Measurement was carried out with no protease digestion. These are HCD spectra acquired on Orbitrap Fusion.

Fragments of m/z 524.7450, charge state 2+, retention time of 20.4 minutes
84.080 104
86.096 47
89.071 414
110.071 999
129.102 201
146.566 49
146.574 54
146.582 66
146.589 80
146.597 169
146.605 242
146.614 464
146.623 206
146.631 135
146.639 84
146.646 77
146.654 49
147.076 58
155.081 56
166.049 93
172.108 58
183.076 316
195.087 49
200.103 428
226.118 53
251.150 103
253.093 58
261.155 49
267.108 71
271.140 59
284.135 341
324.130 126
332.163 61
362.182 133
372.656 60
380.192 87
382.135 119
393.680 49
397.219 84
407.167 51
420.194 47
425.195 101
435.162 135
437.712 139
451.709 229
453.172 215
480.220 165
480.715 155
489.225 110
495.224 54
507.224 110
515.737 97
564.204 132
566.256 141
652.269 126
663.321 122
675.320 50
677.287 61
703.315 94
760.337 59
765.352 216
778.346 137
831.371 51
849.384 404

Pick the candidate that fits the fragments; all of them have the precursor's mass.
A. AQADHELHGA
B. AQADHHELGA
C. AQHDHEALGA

A (AQADHELHGA).

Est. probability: 99%
Ions assigned:
147.076 y2
284.135 y3
397.219 y4
663.321 y6
332.163 y6^2
778.346 y7
849.384 y8
425.195 y8^2
489.225 y9^2
200.103 b2
271.140 b3
652.269 b6
765.352 b7
451.709 b8^2
480.220 b9^2
760.337 y7-18
831.371 y8-18
480.715 y9-17^2
183.076 b2-17
172.108 a2
515.737 prec-18^2
195.087 internal HG
251.150 internal LH
253.093 internal DH
267.108 internal HE
324.130 internal ADH
362.182 internal HEL-18
380.192 internal HEL
382.135 internal DHE
453.172 internal ADHE
86.096 Imm-L/I
110.071 Imm-H